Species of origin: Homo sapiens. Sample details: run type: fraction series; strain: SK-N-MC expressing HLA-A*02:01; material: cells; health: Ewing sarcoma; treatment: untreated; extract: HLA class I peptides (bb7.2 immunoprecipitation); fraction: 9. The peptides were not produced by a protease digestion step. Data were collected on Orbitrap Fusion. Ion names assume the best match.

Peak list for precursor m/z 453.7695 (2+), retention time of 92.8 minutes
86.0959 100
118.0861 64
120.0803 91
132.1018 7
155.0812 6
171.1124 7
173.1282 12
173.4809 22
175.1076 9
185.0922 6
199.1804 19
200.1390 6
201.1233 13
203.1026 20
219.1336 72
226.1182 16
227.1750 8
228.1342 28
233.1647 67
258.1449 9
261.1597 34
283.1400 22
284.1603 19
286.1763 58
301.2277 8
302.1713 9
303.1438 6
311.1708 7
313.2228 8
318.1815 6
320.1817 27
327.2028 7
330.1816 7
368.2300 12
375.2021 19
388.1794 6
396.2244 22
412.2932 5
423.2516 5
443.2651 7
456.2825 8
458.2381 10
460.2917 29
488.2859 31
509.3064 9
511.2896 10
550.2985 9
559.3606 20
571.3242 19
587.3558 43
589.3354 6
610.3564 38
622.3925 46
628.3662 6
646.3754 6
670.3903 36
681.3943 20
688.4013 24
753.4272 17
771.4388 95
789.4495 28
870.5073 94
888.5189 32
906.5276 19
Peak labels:
86.0959 → Imm-L/I
771.4388 → b_8-H2O
120.0803 → Imm-F
219.1336 → y_2
233.1647 → a_2
118.0861 → y_1
587.3558 → b_6
670.3903 → b_7-H2O
261.1597 → b_2
488.2859 → b_5
460.2917 → a_5
228.1342 → internal LGG
789.4495 → b_8
320.1817 → y_3
688.4013 → b_7
203.1026 → internal TT
559.3606 → a_6
906.5276 → parent
375.2021 → b_4
201.1233 → y_2-H2O
175.1076 → internal TT-CO
302.1713 → y_3-H2O
171.1124 → internal LG
327.2028 → internal GGLV
318.1815 → b_3
185.0922 → internal TT-H2O
628.3662 → y_7-H2O
646.3754 → y_7
Peptide candidates: {"FLGGLVTTV": "99%"}
Formula: C43H71N9O12
Error: +2.5 ppm
Explained intensity: 60%
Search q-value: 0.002
Source protein: Major facilitator superfamily domain-containing protein 3 (MFSD3, Q96ES6)
Protein positions: 330-338
Taxon: Homo sapiens
Measured neutral mass: 905.524 Da